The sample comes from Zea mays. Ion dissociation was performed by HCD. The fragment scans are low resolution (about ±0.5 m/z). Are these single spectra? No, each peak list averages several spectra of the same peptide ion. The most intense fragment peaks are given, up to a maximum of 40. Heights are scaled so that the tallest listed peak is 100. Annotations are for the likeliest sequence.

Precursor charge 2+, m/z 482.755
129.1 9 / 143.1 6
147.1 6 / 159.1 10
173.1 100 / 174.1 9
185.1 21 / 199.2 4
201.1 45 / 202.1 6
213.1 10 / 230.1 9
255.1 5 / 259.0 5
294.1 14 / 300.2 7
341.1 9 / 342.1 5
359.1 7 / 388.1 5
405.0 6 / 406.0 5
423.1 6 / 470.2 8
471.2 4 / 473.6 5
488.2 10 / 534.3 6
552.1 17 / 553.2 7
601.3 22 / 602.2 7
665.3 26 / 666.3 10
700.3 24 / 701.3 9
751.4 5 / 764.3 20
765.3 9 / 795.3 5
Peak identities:
129.1  y1-H2O
147.1  y1
173.1  a2
201.1  b2
294.1  y2
300.2  b3
405.0  y3-H2O
423.1  y3
534.3  y4-H2O
552.1  y4
553.2  y4 13C
665.3  y5
666.3  y5 13C
764.3  y6
765.3  y6 13C
Proposed peptides:
1) SLVIEEM[Oxidation]K [99%]
Formula: C41H73N9O15S
Monoisotopic mass: 963.4947 Da
Share of listed intensity explained: 58%
Backbone bonds with an ion: 6 of 7
Stretches of unproven order: S1-L2